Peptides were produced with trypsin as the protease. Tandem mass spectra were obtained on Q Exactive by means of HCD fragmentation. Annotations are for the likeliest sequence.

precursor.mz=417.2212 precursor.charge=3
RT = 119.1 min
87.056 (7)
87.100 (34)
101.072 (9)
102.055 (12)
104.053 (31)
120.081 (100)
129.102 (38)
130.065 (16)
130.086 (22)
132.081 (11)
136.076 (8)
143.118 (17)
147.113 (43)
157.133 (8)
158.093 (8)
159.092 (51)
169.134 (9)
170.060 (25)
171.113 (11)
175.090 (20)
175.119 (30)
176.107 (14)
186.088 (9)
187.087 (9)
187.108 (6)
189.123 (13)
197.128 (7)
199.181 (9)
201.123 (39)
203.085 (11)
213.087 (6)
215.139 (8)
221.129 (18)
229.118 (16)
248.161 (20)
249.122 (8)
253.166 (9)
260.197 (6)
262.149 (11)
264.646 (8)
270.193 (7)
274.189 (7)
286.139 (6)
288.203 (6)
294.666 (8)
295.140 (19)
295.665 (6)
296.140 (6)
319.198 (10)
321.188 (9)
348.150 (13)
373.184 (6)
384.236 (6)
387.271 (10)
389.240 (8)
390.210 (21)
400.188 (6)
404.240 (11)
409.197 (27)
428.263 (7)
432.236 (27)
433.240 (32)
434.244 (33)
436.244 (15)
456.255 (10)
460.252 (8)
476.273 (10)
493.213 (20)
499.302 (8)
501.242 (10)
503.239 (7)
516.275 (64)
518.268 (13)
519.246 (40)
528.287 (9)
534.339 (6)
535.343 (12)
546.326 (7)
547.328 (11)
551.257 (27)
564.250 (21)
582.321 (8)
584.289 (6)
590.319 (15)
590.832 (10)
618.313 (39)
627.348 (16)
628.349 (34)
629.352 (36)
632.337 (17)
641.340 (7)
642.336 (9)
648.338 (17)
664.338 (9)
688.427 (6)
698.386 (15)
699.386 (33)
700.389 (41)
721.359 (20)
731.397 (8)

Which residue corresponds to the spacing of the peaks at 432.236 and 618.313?
The gap amounts to 186.077; the matching residue is tryptophan (W) at residue mass 186.079.

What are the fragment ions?
120.081 -> F immonium, 159.092 -> W immonium, 519.246 -> y4, 618.313 -> b5, 175.119 -> y1, 432.236 -> b4, 390.210 -> y3, 632.337 -> y5, 590.319 -> a5, 102.055 -> E immonium, 262.149 -> y2, 404.240 -> a4, 501.242 -> y4-H2O, 101.072 -> Q immonium, 158.093 -> y1-NH3, 731.397 -> b6, 373.184 -> y3-NH3

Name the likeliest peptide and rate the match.
RFGAWLEQSR, 99%

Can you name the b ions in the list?
b4, b5 and b6.

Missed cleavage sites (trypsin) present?
Cleavage was missed after R1, for a total of 1.

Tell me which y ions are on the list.
y1, y2, y3, y4 and y5.

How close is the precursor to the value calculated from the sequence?
The error is +4.3 ppm relative to the theoretical m/z of 417.2194.